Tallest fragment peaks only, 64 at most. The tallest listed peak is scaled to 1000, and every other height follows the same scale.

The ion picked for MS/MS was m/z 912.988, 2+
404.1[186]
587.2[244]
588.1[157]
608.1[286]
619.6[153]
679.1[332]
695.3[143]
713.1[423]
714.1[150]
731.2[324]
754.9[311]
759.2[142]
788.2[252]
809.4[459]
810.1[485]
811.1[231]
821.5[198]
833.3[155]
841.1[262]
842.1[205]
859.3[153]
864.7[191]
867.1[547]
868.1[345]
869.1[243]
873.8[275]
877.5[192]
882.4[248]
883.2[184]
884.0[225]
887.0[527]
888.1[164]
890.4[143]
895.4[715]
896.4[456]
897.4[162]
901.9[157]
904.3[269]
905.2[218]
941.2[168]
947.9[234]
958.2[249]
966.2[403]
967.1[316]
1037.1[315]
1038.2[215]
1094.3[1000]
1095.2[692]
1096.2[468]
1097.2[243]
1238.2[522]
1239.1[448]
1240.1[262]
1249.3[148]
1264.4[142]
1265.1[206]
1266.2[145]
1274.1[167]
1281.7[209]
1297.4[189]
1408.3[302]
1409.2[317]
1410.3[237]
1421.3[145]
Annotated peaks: y3 = 404.1 | y5 = 608.1 | y6 = 679.1 | y8 = 867.1 | y9 = 966.2 | y10 = 1037.1 | y11 = 1094.3 | y13 = 1264.4 | y15 = 1408.3 | b8 = 731.2 | b9 = 788.2 | b10 = 859.3 | b11 = 958.2 | b8-H2O = 713.1 | b8-H2O isotope = 714.1 | y8 isotope = 868.1 | y9 isotope = 967.1 | y10 isotope = 1038.2 | y11 isotope = 1095.2 | y15 isotope = 1409.2
Top candidate: FGLVGSGIGAVSTAGFAWK
Conf.: 99%
Modifications: none
Bonds covered: 9 of 18
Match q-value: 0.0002
Precursor neutral mass: 1823.961 Da
Order not fixed by the main ion series: F1-V4, G5-S6, G7-I8, S12-T13, G15-F16, A17-K19

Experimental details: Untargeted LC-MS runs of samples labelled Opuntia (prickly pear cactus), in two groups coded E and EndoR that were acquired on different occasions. The protease here was trypsin. Note that fragmentation was by CID. Fragment m/z values are accurate only to about 0.5.